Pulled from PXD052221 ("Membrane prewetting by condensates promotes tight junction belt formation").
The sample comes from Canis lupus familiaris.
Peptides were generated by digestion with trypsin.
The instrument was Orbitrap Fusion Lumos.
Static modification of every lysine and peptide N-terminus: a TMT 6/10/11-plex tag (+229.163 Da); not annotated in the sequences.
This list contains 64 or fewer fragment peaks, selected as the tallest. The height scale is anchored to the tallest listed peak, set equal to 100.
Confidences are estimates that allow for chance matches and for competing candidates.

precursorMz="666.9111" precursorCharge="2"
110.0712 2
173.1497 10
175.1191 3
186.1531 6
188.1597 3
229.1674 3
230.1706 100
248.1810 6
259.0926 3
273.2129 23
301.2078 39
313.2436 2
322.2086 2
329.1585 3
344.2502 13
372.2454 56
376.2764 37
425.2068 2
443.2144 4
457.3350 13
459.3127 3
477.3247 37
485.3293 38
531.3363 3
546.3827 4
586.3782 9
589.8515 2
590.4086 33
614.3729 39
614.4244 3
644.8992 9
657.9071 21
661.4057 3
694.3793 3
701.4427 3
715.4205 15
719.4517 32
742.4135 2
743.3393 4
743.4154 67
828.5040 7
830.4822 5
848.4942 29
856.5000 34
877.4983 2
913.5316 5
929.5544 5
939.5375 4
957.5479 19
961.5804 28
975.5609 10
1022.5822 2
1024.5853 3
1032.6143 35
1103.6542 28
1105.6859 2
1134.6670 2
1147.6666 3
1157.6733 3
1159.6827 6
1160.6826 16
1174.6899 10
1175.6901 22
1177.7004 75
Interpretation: AALEELTK (confidence 99%)
Elemental formula: C54[13C]8H107N11[15N]2O18; Theoretical neutral mass: 1331.8066 Da; Mass error: +0.8 ppm; Bond coverage: 7 of 7; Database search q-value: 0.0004; Precursor neutral mass: 1331.808 Da; Order not shown by the fragments: none
Annotation: y1 at 376.28, y2 at 477.32, y3 at 590.41, y4 at 719.45, y5 at 848.49, y6 at 961.58, y7 at 1032.61, b1 at 301.21, b2 at 372.25, b3 at 485.33, b4 at 614.37, b5 at 743.42, b6 at 856.50, b7 at 957.55, y2-H2O at 459.31, y4-H2O at 701.44, y5-H2O at 830.48, b7-H2O at 939.54, a1 at 273.21, a2 at 344.25, a3 at 457.34, a4 at 586.38, a5 at 715.42, a6 at 828.50, a7 at 929.55, p-H2O++ at 657.91, internal EE at 259.09, internal ALEE at 443.21, intact tag at 230.17